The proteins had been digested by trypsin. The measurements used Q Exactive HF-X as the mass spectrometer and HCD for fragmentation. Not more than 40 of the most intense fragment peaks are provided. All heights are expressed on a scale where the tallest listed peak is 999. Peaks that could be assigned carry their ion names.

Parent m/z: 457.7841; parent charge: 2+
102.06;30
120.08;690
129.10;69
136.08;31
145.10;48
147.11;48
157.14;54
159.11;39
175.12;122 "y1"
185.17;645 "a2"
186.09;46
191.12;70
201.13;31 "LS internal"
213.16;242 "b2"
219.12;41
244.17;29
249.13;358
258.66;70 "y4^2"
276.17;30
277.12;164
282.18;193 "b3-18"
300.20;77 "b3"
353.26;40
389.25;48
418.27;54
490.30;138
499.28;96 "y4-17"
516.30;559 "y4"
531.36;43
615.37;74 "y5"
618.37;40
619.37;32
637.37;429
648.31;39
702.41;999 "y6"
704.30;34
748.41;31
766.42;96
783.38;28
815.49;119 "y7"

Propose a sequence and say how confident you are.
VLSVPMIR 0.99
Apparently also in the isolation window: FEFTLTR (2+), giving 276.17 y2, 277.12 b2, 389.25 y3, 490.30 y4, 637.37 y5, 766.42 y6